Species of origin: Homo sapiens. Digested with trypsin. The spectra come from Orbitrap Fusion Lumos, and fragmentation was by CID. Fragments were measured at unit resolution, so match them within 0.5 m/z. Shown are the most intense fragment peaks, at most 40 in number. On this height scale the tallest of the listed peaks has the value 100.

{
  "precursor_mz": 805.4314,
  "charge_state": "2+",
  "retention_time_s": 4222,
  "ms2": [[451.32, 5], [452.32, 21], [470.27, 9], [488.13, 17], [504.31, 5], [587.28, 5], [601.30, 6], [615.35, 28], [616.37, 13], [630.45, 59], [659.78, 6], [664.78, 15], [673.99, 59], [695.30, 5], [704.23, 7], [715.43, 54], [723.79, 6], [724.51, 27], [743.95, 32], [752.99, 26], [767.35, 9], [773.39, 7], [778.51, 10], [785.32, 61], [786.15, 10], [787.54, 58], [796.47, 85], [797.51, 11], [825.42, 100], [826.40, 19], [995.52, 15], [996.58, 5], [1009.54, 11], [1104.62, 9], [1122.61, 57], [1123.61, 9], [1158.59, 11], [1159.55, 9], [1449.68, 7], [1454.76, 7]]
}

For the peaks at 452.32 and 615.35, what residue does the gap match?
Observed 163.03, residue mass 163.06, matched to tyrosine (Y).

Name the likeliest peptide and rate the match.
(+304.21)-FYPIPSLHSTGS
Certainty: very high, 99%

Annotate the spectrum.
y5 = 488.13; y6 = 601.30; y8 = 785.32; y10 = 995.52; y11 = 1158.59; b1 = 452.32; b2 = 615.35; b4 = 825.42; b6 = 1009.54; b7 = 1122.61; b8^2+ = 630.45; b9^2+ = 673.99; b10^2+ = 724.51; b11^2+ = 752.99; y5-18 = 470.27; y8-18 = 767.35; b3-17 = 695.30; b7-18 = 1104.62; a2 = 587.28; p-18^2+ = 796.47; b2 isotope = 616.37; y8 isotope = 786.15; b4 isotope = 826.40; y10 isotope = 996.58; b7 isotope = 1123.61; y11 isotope = 1159.55

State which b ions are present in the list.
b1, b2, b4, b6, b7, b8, b9, b10 and b11.

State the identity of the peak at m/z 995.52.
Peak at m/z 995.52, assigned y10: the last 10 residues (PIPSLHSTGS), charge 1+.

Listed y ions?
y5, y6, y8, y10 and y11.

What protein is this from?
STE20-like serine/threonine-protein kinase (SLK, Q9H2G2), residues 1224 to 1235.